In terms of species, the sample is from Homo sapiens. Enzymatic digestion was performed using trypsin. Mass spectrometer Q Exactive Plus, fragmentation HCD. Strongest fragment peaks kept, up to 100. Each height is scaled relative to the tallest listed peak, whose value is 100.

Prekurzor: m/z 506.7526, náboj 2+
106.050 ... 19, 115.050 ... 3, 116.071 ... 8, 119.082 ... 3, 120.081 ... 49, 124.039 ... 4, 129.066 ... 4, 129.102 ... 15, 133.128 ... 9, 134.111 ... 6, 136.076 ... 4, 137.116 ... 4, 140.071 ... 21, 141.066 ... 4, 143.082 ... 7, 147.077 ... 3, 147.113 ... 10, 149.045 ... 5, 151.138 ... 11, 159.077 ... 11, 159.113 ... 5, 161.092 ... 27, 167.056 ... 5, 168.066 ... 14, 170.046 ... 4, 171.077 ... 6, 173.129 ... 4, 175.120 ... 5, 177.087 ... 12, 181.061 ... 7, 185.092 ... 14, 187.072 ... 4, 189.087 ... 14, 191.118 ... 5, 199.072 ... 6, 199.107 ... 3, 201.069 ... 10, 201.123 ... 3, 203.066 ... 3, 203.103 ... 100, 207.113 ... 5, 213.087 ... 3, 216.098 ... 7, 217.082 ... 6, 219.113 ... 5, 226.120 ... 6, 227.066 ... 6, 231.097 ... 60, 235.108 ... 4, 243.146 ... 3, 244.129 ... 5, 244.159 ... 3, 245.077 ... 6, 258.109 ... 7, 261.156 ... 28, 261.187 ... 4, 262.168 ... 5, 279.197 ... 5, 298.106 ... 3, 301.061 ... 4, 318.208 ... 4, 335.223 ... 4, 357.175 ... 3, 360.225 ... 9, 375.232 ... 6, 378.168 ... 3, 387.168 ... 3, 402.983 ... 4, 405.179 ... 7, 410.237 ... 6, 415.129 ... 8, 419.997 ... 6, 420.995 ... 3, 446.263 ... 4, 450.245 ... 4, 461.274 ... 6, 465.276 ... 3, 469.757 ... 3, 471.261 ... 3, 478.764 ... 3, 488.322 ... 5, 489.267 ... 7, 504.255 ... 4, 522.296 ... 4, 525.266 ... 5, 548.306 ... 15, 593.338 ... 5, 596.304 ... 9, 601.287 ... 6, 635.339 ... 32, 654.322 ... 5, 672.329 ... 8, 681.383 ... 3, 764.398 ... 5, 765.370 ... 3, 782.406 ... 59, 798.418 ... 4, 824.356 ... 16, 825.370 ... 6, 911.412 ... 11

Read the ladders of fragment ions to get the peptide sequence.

Precursor m/z 506.7526 at 2+ works out to 1011.491 Da neutral mass.

The y ions, taken from the C-terminus, build up from water plus a proton (19.018):
y1 147.113: +128.095 = K
y2 261.156: +114.043 = N
y3 360.225: +99.069 = V
y4 461.274: +101.049 = T
y5 548.306: +87.032 = S
y6 635.339: +87.033 = S
y7 782.406: +147.067 = F
The last y ion falls 230.09 short of MH+, which corresponds to a gap (could be E + T, or M + V, in either order)

b-ion series, N-terminus onward, starting at 1.007 (a proton):
b2 231.097: +230.090 = a gap (could be E + T, or M + V, in either order)
b3 378.168: +147.071 = F

These steps get as far as <230.090>FSSTVNK, leaving the gaps open.

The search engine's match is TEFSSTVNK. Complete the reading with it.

230.090 = TE (calculated 230.090)
Whole peptide: calculated 1011.487 Da, measured 1011.491.

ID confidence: 0.99
Fragment matches: 120.081: Imm-F; 129.102: y1-H2O; 147.113: y1; 161.092: ST-CO internal; 171.077: ST-H2O internal; 173.129: TV-CO internal; 189.087: ST internal; 201.123: TV internal; 203.103: a2; 207.113: FS-CO internal; 213.087: b2-H2O; 231.097: b2; 235.108: FS internal; 243.146: y2-H2O; 244.129: y2-NH3; 261.156: y2; 360.225: y3; 378.168: b3; 461.274: y4; 548.306: y5; 635.339: y6; 764.398: y7-H2O; 782.406: y7